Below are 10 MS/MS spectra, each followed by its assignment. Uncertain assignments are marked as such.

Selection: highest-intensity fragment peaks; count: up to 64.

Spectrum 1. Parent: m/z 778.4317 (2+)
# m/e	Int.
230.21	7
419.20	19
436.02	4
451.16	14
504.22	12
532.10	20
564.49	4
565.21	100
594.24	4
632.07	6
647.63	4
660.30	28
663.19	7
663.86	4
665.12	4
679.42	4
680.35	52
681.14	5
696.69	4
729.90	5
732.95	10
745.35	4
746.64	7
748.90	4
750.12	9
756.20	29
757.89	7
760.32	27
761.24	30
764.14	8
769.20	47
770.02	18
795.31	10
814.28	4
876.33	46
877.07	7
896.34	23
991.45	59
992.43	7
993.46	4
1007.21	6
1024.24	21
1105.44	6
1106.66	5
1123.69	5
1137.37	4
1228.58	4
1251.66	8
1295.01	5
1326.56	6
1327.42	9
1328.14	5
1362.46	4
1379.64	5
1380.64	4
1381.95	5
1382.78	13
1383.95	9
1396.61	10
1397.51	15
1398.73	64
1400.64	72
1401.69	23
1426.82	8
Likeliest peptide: [TMTpro]-NIQTDN[Deamidated]NK[TMTpro] (confidence 0.99)
Fragment assignments:
419.20 b(1)+
451.16 y(1)+
504.22 a(2)+
532.10 b(2)+
565.21 y(2)+
660.30 b(3)+
663.19 y(3)-NH3+
680.35 y(3)+
761.24 b(4)+
769.20 precursor-H2O++
795.31 y(4)+
876.33 b(5)+
896.34 y(5)+
991.45 b(6)+
992.43 b(6)+ iso1
1024.24 y(6)+
1105.44 b(7)+
1137.37 y(7)+

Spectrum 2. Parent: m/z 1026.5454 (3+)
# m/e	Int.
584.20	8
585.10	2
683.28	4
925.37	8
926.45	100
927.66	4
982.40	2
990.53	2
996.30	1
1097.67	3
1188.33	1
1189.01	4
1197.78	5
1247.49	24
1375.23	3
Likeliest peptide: [TMTpro]-HGLSEPSEITSPIQAQDVTVVPSAPGR as its M+1 isotope (confidence 0.60)
Fragment assignments:
584.20 y(6)+
585.10 y(6)+ iso1
683.28 y(7)+
925.37 b(6)+
926.45 b(15)++
982.40 y(10)+
990.53 b(16)++
1197.78 b(20)++
1247.49 b(21)++

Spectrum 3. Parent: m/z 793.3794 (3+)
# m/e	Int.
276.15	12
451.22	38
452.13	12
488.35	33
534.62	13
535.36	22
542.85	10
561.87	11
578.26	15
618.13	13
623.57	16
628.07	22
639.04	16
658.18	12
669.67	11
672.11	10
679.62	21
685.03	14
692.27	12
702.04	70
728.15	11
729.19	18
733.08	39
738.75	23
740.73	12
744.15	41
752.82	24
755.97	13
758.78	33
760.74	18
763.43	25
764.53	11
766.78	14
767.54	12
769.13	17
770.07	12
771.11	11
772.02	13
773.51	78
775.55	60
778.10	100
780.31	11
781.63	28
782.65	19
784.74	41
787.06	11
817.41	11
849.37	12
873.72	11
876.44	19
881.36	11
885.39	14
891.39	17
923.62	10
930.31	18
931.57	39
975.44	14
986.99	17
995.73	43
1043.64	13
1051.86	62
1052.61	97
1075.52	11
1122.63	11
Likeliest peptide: [TMTpro]-AGGANSNVFSM[Oxidation]FEQTQIQE (confidence 0.90)
Fragment assignments:
276.15 y(2)+
561.87 b(9)++
618.13 y(5)+
876.44 b(7)+
931.57 b(15)++
975.44 b(8)+
995.73 b(16)++
1051.86 b(17)++
1122.63 b(9)+

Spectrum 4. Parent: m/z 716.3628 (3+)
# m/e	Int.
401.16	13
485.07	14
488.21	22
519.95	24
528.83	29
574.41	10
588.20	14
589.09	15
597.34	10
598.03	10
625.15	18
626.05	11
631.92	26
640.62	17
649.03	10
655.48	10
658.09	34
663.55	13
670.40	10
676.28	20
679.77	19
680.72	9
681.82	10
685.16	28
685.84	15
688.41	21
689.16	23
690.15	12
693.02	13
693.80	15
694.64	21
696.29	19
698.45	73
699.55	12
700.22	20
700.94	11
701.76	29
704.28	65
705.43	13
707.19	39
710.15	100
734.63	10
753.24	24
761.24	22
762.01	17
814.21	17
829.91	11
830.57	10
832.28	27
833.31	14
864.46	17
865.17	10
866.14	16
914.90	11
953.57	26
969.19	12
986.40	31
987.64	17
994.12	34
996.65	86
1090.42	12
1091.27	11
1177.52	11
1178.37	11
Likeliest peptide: [TMTpro]-NTPSQHSHSIQHSPER as its M+1 isotope (confidence 0.99)
Fragment assignments:
401.16 y(3)+
488.21 y(4)+
528.83 b(7)++
597.34 b(8)++
625.15 y(5)+
658.09 y(11)++ or b(15)+++
704.28 b(4)+
705.43 b(4)+ iso1
710.15 precursor-H2O+++
753.24 y(6)+
761.24 b(11)++
829.91 b(12)++
832.28 b(5)+
833.31 b(5)+ iso1
864.46 y(15)++ or b(13)-H2O++
953.57 y(8)+
986.40 b(15)++
1090.42 y(9)+
1177.52 y(10)+

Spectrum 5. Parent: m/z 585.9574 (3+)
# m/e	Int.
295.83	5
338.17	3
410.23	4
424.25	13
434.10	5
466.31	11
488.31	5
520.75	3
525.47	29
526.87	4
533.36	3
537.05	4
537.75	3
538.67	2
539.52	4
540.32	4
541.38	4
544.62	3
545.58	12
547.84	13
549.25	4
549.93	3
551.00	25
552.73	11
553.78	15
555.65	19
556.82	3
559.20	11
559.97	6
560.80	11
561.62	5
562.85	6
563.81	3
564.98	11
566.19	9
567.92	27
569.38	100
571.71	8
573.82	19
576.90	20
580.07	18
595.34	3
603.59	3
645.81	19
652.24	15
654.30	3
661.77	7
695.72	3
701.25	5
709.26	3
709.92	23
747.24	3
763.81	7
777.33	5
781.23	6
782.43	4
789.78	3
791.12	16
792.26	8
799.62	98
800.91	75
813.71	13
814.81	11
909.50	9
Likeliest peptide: [TMTpro]-ERQEQEGEQYR (confidence 0.99)
Fragment assignments:
338.17 y(2)+
424.25 b(4)++
466.31 y(3)+
488.31 b(5)++
552.73 b(6)++
580.07 precursor-H2O+++
595.34 y(4)+
645.81 b(8)++
652.24 y(5)+
661.77 y(10)++
709.92 b(9)++
781.23 y(6)+
782.43 y(6)+ iso1
909.50 y(7)+

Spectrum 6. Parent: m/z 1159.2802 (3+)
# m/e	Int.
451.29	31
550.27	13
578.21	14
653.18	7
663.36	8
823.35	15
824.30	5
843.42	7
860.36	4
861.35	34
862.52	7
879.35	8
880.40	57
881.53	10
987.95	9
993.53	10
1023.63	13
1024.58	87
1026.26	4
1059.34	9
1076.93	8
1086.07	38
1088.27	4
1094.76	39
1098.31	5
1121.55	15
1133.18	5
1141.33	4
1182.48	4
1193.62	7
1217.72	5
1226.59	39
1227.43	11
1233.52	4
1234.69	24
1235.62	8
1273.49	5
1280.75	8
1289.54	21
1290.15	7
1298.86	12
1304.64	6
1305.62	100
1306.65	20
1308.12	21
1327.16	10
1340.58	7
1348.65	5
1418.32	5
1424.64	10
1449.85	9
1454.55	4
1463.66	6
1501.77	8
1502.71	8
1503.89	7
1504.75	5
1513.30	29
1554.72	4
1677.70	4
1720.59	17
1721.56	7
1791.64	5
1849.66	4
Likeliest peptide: [TMTpro]-TTAPSVYPLAP[Oxidation]VC[Carbamidomethyl]GDTTGSSVTLGC[Carbamidomethyl]LVK[TMTpro] (confidence 0.40)
Fragment assignments:
451.29 y(1)+
550.27 y(2)+
578.21 b(3)+
663.36 y(3)+
823.35 y(4)+
824.30 y(4)+ iso1
843.42 b(6)-H2O+
861.35 b(6)+
862.52 b(6)+ iso1
880.40 y(5)+
881.53 y(5)+ iso1
993.53 y(6)+
1024.58 b(7)+
1076.93 y(18)-H2O++
1086.07 y(18)++
1094.76 y(7)+
1121.55 b(8)+
1133.18 b(20)-H2O++
1182.48 b(21)-H2O++
1193.62 y(8)+
1226.59 y(21)++
1234.69 b(9)+
1235.62 b(9)+ iso1
1280.75 y(9)+
1289.54 b(23)-H2O++
1298.86 b(23)++
1305.62 b(10)+
1306.65 b(10)+ iso1
1308.12 y(22)++
1327.16 b(24)++
1348.65 y(23)-H2O++
1424.64 y(11)+
1449.85 y(25)++
1454.55 b(26)-H2O++
1463.66 b(26)++
1513.30 b(27)++
1677.70 b(13)+

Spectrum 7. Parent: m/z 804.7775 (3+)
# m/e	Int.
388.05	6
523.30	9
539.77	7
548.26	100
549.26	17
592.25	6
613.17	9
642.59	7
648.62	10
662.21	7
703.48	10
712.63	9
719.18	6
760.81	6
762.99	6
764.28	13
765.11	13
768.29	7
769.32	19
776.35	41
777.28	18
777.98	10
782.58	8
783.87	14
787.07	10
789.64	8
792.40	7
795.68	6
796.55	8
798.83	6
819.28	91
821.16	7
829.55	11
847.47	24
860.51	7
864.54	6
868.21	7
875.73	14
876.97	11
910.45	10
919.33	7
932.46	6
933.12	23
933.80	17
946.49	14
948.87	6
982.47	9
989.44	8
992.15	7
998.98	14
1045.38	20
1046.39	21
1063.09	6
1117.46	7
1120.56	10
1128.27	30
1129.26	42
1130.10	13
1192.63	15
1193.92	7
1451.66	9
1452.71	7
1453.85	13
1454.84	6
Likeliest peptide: [TMTpro]-LVEGGSVVFGC[Carbamidomethyl]QVGGNPK[TMTpro] (confidence 0.99)
Fragment assignments:
523.30 b(8)++
548.26 y(2)+
549.26 y(2)+ iso1
703.48 b(4)+
769.32 b(12)++
776.35 y(5)+
777.28 y(5)+ iso1
783.87 y(12)++
798.83 precursor-H2O+++
819.28 b(13)++
847.47 b(6)+
933.12 b(16)++
946.49 b(7)+
1192.63 b(9)+

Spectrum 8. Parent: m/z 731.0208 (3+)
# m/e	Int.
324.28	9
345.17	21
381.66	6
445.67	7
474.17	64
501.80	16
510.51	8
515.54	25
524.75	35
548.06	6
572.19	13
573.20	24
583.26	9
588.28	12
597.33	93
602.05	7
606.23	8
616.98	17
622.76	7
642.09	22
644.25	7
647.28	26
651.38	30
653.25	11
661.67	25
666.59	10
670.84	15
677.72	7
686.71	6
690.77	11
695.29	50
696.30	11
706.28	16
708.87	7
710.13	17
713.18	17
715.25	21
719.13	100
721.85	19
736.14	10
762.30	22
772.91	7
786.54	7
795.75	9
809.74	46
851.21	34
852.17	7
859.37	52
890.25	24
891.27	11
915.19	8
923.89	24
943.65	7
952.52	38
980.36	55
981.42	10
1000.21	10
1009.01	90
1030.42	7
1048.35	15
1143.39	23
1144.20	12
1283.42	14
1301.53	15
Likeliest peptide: [TMTpro]-NK[Succinyl]DQGTYEDYVEGLR (confidence 0.90)
Fragment assignments:
324.28 b(2)++
345.17 y(3)+
381.66 b(3)++
445.67 b(4)++
474.17 y(4)+
524.75 b(6)++
572.19 y(9)++
573.20 y(5)+
597.33 b(7)-H2O++
606.23 b(7)++
622.76 y(10)++
647.28 b(2)+
651.38 y(11)++
661.67 b(8)-H2O++
670.84 b(8)++
706.28 y(12)-H2O++
715.25 y(12)++
762.30 b(3)+
772.91 y(13)++
809.74 b(10)++
851.21 y(7)+
852.17 y(7)+ iso1
859.37 b(11)++
890.25 b(4)+
891.27 b(4)+ iso1
923.89 b(12)++
952.52 b(13)++
980.36 y(8)+
981.42 y(8)+ iso1
1009.01 b(14)++
1030.42 b(6)-H2O+
1048.35 b(6)+
1143.39 y(9)+
1144.20 y(9)+ iso1
1301.53 y(11)+

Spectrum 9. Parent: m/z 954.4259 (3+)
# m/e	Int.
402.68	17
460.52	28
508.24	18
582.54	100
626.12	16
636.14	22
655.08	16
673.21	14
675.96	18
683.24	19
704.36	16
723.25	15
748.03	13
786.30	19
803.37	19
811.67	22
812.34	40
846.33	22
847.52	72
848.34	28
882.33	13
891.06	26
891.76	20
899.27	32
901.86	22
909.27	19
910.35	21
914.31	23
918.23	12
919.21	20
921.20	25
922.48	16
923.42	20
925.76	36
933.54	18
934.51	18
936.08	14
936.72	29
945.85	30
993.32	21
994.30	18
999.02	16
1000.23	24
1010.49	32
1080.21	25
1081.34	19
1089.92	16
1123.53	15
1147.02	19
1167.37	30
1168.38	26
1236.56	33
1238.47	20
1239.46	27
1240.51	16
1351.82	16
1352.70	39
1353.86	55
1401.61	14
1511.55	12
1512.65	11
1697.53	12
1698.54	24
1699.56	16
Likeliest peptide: [TMTpro]-VREDDEDSVGSEASSFYNFC[Carbamidomethyl]SR as its M+1 isotope (confidence 0.70)
Fragment assignments:
402.68 b(4)++
460.52 b(5)++
582.54 b(7)++
626.12 b(8)++
683.24 y(5)+
812.34 b(12)++
846.33 y(6)+
847.52 b(13)++
891.06 b(14)++
934.51 b(15)++
993.32 y(7)+
999.02 b(16)-H2O++
1089.92 b(17)++
1167.37 y(9)+
1168.38 y(9)+ iso1
1238.47 y(10)+
1511.55 y(13)+
1512.65 y(13)+ iso1
1697.53 y(15)+

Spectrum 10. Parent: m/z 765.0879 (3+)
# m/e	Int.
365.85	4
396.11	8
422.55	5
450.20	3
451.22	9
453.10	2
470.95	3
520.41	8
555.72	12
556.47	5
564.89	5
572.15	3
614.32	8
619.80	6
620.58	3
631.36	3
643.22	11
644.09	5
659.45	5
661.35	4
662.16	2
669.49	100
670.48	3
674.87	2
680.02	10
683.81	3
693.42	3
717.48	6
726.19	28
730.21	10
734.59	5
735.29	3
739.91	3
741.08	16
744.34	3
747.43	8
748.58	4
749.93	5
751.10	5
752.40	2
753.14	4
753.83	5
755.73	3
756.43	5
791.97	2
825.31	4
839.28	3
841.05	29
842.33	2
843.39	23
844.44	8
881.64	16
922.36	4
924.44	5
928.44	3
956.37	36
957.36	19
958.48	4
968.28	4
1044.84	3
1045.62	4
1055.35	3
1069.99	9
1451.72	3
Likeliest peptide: [TMTpro]-APSVALPVAQVPTDPGHFSV (confidence 0.90)
Fragment assignments:
555.72 b(9)++
643.22 y(6)+
644.09 y(6)+ iso1
659.45 b(4)+
669.49 b(11)++
726.19 y(14)++
730.21 b(5)+
843.39 b(6)+
844.44 b(6)+ iso1
956.37 y(9)+
957.36 y(9)+ iso1
1055.35 y(10)+

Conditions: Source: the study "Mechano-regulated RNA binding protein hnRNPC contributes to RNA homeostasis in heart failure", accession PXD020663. Sample species: Homo sapiens. For digestion, trypsin was used. How were the spectra acquired? On Orbitrap Fusion Lumos, using CID. Fragment m/z values are accurate only to about 0.5.